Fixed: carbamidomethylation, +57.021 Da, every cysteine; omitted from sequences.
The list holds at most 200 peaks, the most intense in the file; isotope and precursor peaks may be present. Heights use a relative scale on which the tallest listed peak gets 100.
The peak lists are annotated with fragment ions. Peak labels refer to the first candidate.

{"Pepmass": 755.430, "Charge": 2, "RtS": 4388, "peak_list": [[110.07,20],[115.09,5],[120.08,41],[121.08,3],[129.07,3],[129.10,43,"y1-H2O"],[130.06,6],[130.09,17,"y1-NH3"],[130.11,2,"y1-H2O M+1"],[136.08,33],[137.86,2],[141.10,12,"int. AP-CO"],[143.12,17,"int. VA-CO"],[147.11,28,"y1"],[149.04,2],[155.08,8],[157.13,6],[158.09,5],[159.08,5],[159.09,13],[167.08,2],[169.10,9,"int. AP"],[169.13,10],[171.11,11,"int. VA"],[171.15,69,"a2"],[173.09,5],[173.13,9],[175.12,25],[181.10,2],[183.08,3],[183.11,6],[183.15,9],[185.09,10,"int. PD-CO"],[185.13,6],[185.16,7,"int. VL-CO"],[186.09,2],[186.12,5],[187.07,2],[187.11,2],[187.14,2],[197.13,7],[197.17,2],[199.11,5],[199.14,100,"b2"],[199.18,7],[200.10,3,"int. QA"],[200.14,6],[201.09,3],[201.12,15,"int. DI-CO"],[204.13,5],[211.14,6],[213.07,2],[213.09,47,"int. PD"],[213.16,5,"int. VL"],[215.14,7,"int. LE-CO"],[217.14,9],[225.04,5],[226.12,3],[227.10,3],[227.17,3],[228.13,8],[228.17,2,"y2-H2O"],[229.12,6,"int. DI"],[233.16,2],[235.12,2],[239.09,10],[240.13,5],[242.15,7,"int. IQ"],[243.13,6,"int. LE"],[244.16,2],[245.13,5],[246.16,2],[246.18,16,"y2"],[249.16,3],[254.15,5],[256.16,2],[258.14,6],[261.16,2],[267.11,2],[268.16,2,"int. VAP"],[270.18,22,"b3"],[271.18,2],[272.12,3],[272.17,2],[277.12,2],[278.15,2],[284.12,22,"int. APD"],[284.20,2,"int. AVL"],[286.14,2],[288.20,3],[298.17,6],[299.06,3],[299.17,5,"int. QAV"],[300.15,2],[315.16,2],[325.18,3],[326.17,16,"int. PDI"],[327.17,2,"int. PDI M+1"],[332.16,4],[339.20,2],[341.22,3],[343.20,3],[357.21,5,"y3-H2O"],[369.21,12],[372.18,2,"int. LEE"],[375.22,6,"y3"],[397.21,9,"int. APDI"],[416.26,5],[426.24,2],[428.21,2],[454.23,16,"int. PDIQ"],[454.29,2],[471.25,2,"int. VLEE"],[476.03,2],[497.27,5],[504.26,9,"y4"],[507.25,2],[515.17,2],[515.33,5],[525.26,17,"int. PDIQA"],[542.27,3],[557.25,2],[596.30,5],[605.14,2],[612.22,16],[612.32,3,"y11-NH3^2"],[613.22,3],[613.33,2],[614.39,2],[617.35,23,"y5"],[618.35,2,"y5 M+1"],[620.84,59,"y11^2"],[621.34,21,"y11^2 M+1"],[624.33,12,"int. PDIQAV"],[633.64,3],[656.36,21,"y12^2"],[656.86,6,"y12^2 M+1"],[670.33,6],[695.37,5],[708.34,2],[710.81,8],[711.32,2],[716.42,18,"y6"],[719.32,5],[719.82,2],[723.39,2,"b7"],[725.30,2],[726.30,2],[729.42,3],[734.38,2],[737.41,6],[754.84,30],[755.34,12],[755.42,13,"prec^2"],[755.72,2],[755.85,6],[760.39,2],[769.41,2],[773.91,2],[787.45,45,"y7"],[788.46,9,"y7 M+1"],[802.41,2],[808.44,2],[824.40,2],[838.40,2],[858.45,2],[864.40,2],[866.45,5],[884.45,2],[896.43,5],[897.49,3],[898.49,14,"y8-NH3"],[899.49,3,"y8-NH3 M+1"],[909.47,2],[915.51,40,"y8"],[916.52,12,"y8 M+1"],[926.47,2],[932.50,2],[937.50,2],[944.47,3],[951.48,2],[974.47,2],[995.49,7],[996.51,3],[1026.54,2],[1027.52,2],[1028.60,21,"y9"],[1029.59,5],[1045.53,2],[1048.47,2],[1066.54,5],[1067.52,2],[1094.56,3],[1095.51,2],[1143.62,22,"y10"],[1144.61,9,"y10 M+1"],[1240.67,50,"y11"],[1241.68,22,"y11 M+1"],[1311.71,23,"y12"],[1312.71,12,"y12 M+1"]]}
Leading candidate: VVAPDIQAVLEEVK
Estimated probability: 0.99
Calculated monoisotopic mass: 1508.8450 Da; Intensity explained: 61%; Cleavages seen: 12 of 13; Precursor neutral mass: 1508.845 Da; Residues whose order the peaks leave open: none

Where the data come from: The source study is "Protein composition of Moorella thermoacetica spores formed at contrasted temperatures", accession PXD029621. Sample origin: Moorella thermoacetica ATCC 39073. The sample: strain: ATCC 39073; material: spores; treatment: sporulation at 55 °C; medium: meat liver agar; extract: total spore protein extract. Proteins were proteolysed with trypsin. Note that the data were acquired on Exactive Plus with HCD fragmentation.